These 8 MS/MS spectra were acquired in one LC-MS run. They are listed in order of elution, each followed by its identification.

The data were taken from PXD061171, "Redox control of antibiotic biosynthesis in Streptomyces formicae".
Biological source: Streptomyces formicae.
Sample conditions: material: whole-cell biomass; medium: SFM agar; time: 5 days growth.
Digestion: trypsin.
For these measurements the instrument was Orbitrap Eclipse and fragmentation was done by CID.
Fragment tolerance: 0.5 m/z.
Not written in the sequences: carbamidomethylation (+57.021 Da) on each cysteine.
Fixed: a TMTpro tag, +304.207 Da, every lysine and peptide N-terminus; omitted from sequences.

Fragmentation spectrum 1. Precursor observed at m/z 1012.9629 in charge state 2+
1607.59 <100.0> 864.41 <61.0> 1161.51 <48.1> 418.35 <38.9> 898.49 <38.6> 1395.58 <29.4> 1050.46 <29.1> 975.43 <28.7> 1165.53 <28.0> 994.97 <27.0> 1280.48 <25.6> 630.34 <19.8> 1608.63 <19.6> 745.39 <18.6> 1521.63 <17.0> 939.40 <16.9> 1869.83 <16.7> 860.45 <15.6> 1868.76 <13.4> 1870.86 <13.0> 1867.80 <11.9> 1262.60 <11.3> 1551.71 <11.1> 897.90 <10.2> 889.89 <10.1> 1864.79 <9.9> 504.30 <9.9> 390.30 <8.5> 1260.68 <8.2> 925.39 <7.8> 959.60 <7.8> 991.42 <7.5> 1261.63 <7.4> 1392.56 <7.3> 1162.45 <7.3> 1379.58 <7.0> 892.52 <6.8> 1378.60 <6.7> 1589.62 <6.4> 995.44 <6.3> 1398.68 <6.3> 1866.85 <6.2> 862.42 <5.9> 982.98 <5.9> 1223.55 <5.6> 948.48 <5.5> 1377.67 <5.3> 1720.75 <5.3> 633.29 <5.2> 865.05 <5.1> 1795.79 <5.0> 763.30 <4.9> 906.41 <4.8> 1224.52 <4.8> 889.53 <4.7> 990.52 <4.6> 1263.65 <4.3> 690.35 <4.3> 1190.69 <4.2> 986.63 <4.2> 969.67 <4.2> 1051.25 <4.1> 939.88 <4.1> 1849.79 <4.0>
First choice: LPDDDDADSSGETRVE
How sure: 99%
Mods: only the fixed ones | Monoisotopic mass: 2023.9143 Da | Error: -1.5 ppm | Backbone bonds with an ion: 11 of 15 | Species: Streptomyces formicae | Order not fixed by the main ion series: P2-D3, A7-D8, T13-R14
Matched peaks:
504.30,y4+
633.29,y5+
690.35,y6+
864.41,y8+
1050.46,y10+
1165.53,y11+
1280.48,y12+
1395.58,y13+
1607.59,y15+
418.35,b1+
630.34,b3+
745.39,b4+
860.45,b5+
975.43,b6+
1161.51,b8+
1392.56,b11+
1521.63,b12+
889.89,b14++
939.40,b15++
1262.60,y12-H2O+
1377.67,y13-H2O+
1378.60,y13-NH3+
1589.62,y15-H2O+
390.30,a1+
1849.79,a15+
1162.45,b8+ iso1
1263.65,y12-H2O+ iso1
1379.58,y13-NH3+ iso1
1608.63,y15+ iso1

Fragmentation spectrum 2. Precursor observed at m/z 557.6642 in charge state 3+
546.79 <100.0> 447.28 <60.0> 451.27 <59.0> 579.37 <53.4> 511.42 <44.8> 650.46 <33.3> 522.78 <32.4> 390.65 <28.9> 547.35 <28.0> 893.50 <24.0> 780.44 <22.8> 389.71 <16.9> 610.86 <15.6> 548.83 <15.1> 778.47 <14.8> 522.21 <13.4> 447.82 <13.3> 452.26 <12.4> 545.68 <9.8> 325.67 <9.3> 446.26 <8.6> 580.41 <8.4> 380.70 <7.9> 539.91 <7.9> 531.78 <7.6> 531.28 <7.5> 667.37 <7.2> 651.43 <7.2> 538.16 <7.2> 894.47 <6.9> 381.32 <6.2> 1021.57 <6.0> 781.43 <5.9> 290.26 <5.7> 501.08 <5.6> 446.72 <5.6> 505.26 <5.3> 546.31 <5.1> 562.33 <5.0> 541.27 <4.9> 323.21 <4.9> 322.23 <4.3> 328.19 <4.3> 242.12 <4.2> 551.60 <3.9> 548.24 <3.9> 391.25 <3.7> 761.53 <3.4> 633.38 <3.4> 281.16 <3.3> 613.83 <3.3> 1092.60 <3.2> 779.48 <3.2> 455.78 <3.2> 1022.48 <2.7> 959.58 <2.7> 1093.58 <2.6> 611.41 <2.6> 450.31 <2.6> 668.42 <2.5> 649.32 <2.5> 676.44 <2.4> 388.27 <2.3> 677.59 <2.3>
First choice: M(+15.99)SQLLQAQK
How sure: 99%
Mods: oxidation on M1 | Monoisotopic mass: 1669.9682 Da | Error: +1.5 ppm | Backbone bonds with an ion: 6 of 8 | Species: Streptomyces formicae | Order not fixed by the main ion series: M1-Q3
Matched peaks:
451.27,y1+
579.37,y2+
650.46,y3+
325.67,y3++
778.47,y4+
389.71,y4++
446.26,y5++
667.37,b3+
780.44,b4+
390.65,b4++
893.50,b5+
447.28,b5++
1021.57,b6+
511.42,b6++
1092.60,b7+
546.79,b7++
562.33,y2-NH3+
633.38,y3-NH3+
522.21,b2-NH3+
649.32,b3-H2O+
610.86,b8++ or y8++
580.41,y2+ iso1
651.43,y3+ iso1
668.42,b3+ iso1
779.48,y4+ iso1
781.43,b4+ iso1
894.47,b5+ iso1
1022.48,b6+ iso1
1093.58,b7+ iso1

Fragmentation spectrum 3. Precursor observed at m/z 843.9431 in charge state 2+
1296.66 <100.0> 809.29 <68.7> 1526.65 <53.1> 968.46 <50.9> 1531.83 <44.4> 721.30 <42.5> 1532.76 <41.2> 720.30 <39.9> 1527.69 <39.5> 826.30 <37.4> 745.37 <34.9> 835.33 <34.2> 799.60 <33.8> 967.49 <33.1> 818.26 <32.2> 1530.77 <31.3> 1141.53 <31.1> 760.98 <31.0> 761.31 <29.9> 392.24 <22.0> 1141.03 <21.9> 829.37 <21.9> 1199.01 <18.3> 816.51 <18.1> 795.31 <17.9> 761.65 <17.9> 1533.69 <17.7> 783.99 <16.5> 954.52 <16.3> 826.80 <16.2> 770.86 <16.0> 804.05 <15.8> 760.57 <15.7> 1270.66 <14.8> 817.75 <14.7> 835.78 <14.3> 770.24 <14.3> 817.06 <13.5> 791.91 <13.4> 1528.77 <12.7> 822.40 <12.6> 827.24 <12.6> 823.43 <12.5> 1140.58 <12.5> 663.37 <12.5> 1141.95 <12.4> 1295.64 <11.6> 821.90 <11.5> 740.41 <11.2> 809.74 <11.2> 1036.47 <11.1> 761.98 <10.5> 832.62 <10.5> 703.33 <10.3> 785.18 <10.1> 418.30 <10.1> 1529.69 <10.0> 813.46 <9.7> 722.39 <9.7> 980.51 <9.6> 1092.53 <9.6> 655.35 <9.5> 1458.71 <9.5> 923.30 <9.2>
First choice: SPYSIDQNVFGR
How sure: 90%
Mods: only the fixed ones | Monoisotopic mass: 1685.8698 Da | Error: +1.1 ppm | Backbone bonds with an ion: 3 of 11 | Species: Streptomyces formicae | Order not fixed by the main ion series: P2-I5, Q7-R12
Matched peaks:
720.30,y6+
418.30,y7++
1295.64,y11+
392.24,b1+
967.49,b6+
703.33,y6-NH3+
721.30,b4-H2O+
722.39,b4-H2O+ iso1

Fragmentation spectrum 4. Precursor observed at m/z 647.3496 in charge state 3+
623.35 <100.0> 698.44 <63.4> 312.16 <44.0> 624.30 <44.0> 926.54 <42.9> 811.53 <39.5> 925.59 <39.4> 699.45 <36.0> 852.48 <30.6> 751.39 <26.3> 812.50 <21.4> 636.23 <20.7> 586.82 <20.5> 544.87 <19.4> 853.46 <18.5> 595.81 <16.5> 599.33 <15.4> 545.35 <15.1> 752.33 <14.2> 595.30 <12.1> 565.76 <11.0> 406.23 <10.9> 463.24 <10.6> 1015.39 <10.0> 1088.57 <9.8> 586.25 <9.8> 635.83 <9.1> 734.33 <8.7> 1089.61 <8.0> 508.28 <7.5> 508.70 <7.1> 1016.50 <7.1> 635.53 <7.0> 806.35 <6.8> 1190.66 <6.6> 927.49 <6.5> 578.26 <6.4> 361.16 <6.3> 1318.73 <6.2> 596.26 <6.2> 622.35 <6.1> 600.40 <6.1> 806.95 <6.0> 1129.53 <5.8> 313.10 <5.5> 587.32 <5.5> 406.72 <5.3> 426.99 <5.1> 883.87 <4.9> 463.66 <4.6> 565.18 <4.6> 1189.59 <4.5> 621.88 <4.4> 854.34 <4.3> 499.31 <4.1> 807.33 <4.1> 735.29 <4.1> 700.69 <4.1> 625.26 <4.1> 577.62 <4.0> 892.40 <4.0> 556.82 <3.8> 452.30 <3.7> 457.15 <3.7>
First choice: FFVLNYTQPVDHR
How sure: 99%
Mods: only the fixed ones | Monoisotopic mass: 1939.0277 Da | Error: -0.4 ppm | Backbone bonds with an ion: 9 of 12 | Species: Streptomyces formicae | Order not fixed by the main ion series: P9-D11, H12-R13
Matched peaks:
312.16,y2+
623.35,y5+
751.39,y6+
852.48,y7+
1015.39,y8+
1129.53,y9+
565.76,y9++
621.88,y10++
452.30,b1+
599.33,b2+
698.44,b3+
811.53,b4+
406.23,b4++
925.59,b5+
1088.57,b6+
544.87,b6++
1189.59,b7+
595.81,b7++
734.33,y6-NH3+
499.31,y8-H2O++
586.25,b7-H2O++
600.40,b2+ iso1
624.30,y5+ iso1
699.45,b3+ iso1
735.29,y6-NH3+ iso1
752.33,y6+ iso1
812.50,b4+ iso1
853.46,y7+ iso1
1016.50,y8+ iso1
1089.61,b6+ iso1

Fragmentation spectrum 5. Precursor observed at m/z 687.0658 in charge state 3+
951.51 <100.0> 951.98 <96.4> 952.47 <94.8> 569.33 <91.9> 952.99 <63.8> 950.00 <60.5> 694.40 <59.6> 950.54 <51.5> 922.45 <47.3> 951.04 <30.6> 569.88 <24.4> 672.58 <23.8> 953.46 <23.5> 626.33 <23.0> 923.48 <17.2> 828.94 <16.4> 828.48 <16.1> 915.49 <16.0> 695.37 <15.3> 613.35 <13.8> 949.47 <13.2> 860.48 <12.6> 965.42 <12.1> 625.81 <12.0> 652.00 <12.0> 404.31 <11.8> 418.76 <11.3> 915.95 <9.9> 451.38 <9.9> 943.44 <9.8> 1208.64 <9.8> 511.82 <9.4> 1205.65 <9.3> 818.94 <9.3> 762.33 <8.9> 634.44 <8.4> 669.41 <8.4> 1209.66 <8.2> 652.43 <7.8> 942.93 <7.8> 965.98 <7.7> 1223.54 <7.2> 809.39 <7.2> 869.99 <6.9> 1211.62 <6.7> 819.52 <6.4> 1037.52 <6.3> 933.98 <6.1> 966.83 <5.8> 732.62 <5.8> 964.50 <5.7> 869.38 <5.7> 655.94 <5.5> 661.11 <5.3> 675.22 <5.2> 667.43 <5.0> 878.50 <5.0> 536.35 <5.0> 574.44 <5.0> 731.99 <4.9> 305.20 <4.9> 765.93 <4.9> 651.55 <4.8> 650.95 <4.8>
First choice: VKWDLDGTLTFR
How sure: 99%
Mods: only the fixed ones | Monoisotopic mass: 2058.1759 Da | Error: -0.2 ppm | Backbone bonds with an ion: 10 of 11 | Species: Streptomyces formicae | Order not fixed by the main ion series: G7-T8
Matched peaks:
536.35,y4+
694.40,y6+
809.39,y7+
922.45,y8+
1037.52,y9+
1223.54,y10+
828.94,y11++
404.31,b1+
418.76,b2++
511.82,b3++
569.33,b4++
626.33,b5++
762.33,b8++
818.94,b9++
869.38,b10++
943.44,b11++
305.20,y2-NH3+
860.48,b10-H2O++
695.37,y6+ iso1
923.48,y8+ iso1

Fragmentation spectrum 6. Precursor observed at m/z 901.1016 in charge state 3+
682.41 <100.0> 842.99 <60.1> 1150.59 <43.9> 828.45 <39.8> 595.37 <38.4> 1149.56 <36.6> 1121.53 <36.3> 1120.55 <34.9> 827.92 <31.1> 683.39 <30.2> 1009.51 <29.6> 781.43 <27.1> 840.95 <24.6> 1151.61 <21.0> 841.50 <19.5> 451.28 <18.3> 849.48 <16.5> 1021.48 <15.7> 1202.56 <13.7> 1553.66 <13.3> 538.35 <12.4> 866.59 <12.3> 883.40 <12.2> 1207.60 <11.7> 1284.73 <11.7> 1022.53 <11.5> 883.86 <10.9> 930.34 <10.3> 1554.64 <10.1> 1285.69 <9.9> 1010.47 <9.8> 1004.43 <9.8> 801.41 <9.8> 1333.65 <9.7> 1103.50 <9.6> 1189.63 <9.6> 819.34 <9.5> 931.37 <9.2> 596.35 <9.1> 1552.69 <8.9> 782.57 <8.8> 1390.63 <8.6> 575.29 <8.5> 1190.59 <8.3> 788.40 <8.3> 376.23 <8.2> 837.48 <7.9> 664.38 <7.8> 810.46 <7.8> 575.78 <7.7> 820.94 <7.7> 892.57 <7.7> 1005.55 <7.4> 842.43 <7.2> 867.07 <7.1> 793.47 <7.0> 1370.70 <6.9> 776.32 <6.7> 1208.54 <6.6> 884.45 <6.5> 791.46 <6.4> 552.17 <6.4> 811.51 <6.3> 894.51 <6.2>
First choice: ADFYEECLGYPELADALQHR
How sure: 90%
Mods: only the fixed ones | Monoisotopic mass: 2700.2815 Da | Error: +0.6 ppm | Backbone bonds with an ion: 5 of 19 | Species: Streptomyces formicae | Order not fixed by the main ion series: D2-Y4, E6-Y10, P11-L13, A14-R20
Matched peaks:
810.46,y7+
1149.56,y10+
575.29,y10++
776.32,y19+++
376.23,b1+
801.41,b4+
930.34,b5+
1552.69,b10+
793.47,y7-NH3+

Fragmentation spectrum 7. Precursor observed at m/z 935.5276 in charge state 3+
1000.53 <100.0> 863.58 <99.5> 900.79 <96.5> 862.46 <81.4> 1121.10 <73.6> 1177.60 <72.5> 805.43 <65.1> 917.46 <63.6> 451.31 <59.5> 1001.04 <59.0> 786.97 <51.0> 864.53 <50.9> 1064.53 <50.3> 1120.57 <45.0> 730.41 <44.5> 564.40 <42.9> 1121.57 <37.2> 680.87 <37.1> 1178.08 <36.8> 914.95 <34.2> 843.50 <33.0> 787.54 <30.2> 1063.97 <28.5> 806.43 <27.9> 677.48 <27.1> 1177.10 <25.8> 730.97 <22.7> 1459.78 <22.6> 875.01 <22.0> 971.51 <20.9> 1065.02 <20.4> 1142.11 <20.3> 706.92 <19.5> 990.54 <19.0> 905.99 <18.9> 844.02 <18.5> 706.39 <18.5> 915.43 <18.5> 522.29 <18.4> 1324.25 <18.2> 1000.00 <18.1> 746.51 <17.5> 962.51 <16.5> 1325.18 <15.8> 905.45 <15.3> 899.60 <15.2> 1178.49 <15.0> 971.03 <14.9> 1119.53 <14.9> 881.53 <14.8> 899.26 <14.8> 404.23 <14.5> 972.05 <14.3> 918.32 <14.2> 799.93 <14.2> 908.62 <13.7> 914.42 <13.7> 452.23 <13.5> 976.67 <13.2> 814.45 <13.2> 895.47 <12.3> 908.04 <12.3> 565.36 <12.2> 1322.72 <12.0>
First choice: VPVLNEEGFAVLLEQGPDAAK
How sure: 90%
Mods: only the fixed ones | Monoisotopic mass: 2803.5617 Da | Error: -0.3 ppm | Backbone bonds with an ion: 10 of 20 | Species: Streptomyces formicae | Order not fixed by the main ion series: P2-A10, P17-A19
Matched peaks:
451.31,y1+
522.29,y2+
805.43,y5+
862.46,y6+
990.54,y7+
1119.53,y8+
404.23,b1+
680.87,b10++
1459.78,b11+
730.41,b11++
786.97,b12++
843.50,b13++
908.04,b14++
1000.53,b16++
1142.11,b19++
1177.60,b20++
899.26,b14-H2O++
452.23,y1+ iso1
806.43,y5+ iso1

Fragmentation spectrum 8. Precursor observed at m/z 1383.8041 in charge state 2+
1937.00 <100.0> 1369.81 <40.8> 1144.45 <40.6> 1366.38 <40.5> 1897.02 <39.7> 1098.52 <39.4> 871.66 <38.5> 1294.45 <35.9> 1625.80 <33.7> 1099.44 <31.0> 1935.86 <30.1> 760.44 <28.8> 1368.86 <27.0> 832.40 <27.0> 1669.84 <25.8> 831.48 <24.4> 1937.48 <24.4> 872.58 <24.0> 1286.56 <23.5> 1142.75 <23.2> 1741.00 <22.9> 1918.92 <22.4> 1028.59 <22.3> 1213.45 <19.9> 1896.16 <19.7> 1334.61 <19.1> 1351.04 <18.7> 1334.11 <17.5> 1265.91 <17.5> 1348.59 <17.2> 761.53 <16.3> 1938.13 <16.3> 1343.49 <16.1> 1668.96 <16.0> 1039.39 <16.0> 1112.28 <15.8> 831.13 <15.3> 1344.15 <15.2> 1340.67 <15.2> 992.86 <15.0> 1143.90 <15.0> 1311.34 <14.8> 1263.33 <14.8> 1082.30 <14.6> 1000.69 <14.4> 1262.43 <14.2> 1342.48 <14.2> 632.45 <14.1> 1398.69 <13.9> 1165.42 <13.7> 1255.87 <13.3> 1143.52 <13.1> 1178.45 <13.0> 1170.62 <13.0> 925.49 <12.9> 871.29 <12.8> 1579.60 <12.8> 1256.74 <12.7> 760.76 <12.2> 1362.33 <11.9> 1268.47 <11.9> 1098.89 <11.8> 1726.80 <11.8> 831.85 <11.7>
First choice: TILQAPVDLLWNGGIGTYVK
How sure: 90%
Mods: only the fixed ones | Monoisotopic mass: 2765.5977 Da | Error: -1.5 ppm | Backbone bonds with an ion: 8 of 19 | Species: Streptomyces formicae | Order not fixed by the main ion series: T1-L3, P6-D8, W11-N12, G13-I15, G16-K20
Matched peaks:
871.66,y5+
1098.52,y8+
1398.69,y10+
1935.86,y15+
632.45,b3+
760.44,b4+
831.48,b5+
1142.75,b8+
1255.87,b9+
1368.86,b10+
1668.96,b12+
1896.16,b15+
872.58,y5+ iso1
1256.74,b9+ iso1